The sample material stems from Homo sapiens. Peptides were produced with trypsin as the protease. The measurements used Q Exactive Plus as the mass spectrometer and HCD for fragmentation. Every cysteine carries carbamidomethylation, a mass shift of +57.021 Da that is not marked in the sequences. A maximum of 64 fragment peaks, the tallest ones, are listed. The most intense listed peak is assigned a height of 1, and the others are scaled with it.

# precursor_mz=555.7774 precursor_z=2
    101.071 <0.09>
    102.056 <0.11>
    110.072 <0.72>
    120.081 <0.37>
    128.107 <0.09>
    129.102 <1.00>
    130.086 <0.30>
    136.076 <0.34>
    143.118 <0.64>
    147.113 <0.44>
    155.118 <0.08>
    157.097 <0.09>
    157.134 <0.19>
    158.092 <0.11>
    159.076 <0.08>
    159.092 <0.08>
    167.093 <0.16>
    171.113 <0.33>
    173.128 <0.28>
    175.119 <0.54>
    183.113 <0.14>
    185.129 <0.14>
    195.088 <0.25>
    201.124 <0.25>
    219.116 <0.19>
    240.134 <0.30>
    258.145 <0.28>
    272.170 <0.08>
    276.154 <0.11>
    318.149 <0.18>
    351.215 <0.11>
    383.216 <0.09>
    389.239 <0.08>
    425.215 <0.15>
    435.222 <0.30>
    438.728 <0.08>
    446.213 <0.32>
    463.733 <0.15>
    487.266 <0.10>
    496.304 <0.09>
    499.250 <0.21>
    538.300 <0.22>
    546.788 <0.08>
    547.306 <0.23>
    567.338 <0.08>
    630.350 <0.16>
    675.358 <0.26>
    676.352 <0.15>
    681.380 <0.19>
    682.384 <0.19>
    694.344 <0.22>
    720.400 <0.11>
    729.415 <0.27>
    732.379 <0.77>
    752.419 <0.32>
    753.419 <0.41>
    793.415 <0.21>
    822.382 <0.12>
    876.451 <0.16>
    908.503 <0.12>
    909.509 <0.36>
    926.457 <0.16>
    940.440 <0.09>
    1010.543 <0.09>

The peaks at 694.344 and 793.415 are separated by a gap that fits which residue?
Observed difference: 99.071. Matching residue: valine (V). Residue mass: 99.068.

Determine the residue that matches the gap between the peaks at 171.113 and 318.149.
Subtraction gives 147.036, which matches the residue mass of methionine (M) with oxidation (147.035).

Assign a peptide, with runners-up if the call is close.
GLM[+15.9949]VM[+15.9949]SAIEK 0.90

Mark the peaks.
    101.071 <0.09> ?
    102.056 <0.11> immonium E
    110.072 <0.72> ?
    120.081 <0.37> ?
    128.107 <0.09> ?
    129.102 <1.00> y1-H2O
    130.086 <0.30> y1-NH3
    136.076 <0.34> ?
    143.118 <0.64> a2
    147.113 <0.44> y1
    155.118 <0.08> ?
    157.097 <0.09> ?
    157.134 <0.19> ?
    158.092 <0.11> ?
    159.076 <0.08> ?
    159.092 <0.08> ?
    167.093 <0.16> ?
    171.113 <0.33> b2
    173.128 <0.28> ?
    175.119 <0.54> ?
    183.113 <0.14> ?
    185.129 <0.14> ?
    195.088 <0.25> ?
    201.124 <0.25> ?
    219.116 <0.19> ?
    240.134 <0.30> ?
    258.145 <0.28> y2-H2O
    272.170 <0.08> ?
    276.154 <0.11> y2
    318.149 <0.18> b3
    351.215 <0.11> ?
    383.216 <0.09> ?
    389.239 <0.08> y3
    425.215 <0.15> ?
    435.222 <0.30> ?
    438.728 <0.08> ?
    446.213 <0.32> ?
    463.733 <0.15> ?
    487.266 <0.10> ?
    496.304 <0.09> ?
    499.250 <0.21> ?
    538.300 <0.22> ?
    546.788 <0.08> ?
    547.306 <0.23> y5
    567.338 <0.08> ?
    630.350 <0.16> y6-CH4SO
    675.358 <0.26> ?
    676.352 <0.15> ?
    681.380 <0.19> ?
    682.384 <0.19> ?
    694.344 <0.22> y6
    720.400 <0.11> ?
    729.415 <0.27> y7-CH4SO
    732.379 <0.77> ?
    752.419 <0.32> ?
    753.419 <0.41> ?
    793.415 <0.21> y7
    822.382 <0.12> ?
    876.451 <0.16> y8-CH4SO
    908.503 <0.12> ?
    909.509 <0.36> ?
    926.457 <0.16> ?
    940.440 <0.09> y8
    1010.543 <0.09> ?

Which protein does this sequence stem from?
Iron-sulfur cluster transfer protein NUBPL (NUBPL, Q8TB37), residues 158 to 167.

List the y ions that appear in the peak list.
y1, y2, y3, y5, y6, y7 and y8.